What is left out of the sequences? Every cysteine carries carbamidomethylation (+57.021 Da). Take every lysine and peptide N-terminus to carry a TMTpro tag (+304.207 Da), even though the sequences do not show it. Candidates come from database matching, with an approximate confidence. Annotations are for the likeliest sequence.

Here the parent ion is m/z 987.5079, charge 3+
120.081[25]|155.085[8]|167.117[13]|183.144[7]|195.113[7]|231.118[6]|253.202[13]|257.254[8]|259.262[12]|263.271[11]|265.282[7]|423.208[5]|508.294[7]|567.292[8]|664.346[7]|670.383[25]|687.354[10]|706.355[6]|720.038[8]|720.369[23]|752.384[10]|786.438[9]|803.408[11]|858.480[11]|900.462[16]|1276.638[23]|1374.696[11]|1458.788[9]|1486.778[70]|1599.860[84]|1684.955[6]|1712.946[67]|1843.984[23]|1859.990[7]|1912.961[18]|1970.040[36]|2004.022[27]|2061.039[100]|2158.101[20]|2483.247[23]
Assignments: {"706.36": "y6+", "803.41": "y7+ +P", "900.46": "y8+ +P", "670.38": "b3+ +DHL", "1276.64": "b9+", "687.35": "b10++ +P", "1486.78": "b11+ +L", "1599.86": "b12+ +I", "1712.95": "b13+ +L", "1843.98": "b14+ +M", "2004.02": "b15+ +C", "2061.04": "b16+ +G", "2158.10": "b17+ +P", "2483.25": "b20+ +PPM", "1458.79": "a11+", "1684.96": "a13+", "167.12": "PP-CO internal", "195.11": "PP internal", "567.29": "PPMIQ internal", "664.35": "PPPMIQ internal", "120.08": "imm F"}
Peptide matches:
#1 DHLPPPGEEPLILMCGPPPMIQFA (prob. 99%)
Chemical formula: C129[13C]7H211N29[15N]2O36S3
Calculated mass: 2959.4971 Da
Matched intensity: 73%
Cleavages seen: 12 of 23
Observed mass: 2959.502 Da
Specificity: one end was not made by the enzyme

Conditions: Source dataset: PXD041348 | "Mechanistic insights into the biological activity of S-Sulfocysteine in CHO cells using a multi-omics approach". The sample was taken from Cricetulus griseus. Sample details: run type: fraction series; strain: CHO-K1 GS; material: cells; extract: tryptic peptides, high pH reversed-phase fraction; fraction: fraction 3. Protein digestion was performed with trypsin. Acquisition instrument: timsTOF Pro.